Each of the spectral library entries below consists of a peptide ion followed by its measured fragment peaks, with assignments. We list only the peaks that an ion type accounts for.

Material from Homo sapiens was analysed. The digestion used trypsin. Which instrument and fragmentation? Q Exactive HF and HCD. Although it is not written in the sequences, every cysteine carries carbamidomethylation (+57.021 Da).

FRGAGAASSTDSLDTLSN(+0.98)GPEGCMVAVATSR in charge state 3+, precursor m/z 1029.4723
262.152 ... 15 y2
363.198 ... 34 y3
434.236 ... 100 y4
533.305 ... 36 y5
560.297 ... 15 b6
604.342 ... 82 y6
631.335 ... 19 b7
639.303 ... 64 y12++
667.813 ... 18 y13++
668.808 ... 18 b14++
703.414 ... 31 y7
710.332 ... 31 b15-H2O++
718.362 ... 15 b8
719.336 ... 31 b15++
768.843 ... 25 y15++
805.394 ... 14 b9
810.385 ... 14 b17-H2O++
834.452 ... 26 y8
906.444 ... 20 b10
994.480 ... 28 y9
1021.475 ... 36 b11
1051.500 ... 66 y10
1108.500 ... 17 b12
1180.535 ... 17 y11
1221.586 ... 36 b13
1277.598 ... 88 y12
1334.610 ... 54 y13
1336.617 ... 41 b14
1419.642 ... 16 b15-H2O
1437.670 ... 20 b15
1449.644 ... 52 y14
1536.684 ... 92 y15
1550.740 ... 31 b16
1637.786 ... 21 b17
1752.780 ... 18 b18
1809.828 ... 29 b19
Conf.: firm

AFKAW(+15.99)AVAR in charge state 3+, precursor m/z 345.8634
120.081 ... 100 F immonium
158.093 ... 7 y1-NH3
171.114 ... 4 internal AV
175.119 ... 58 y1
191.118 ... 32 a2
200.139 ... 4 internal KA
219.113 ... 4 b2
229.131 ... 13 y2-NH3
246.157 ... 58 y2
276.170 ... 7 internal FK
329.199 ... 5 b3-H2O
400.235 ... 7 b4-H2O
400.726 ... 5 y7-NH3++
402.214 ... 6 internal KAW(+15.99)
409.239 ... 15 y7++
416.262 ... 49 y4
418.249 ... 8 b4
618.335 ... 24 y5
689.373 ... 93 y6
817.466 ... 4 y7
Conf.: good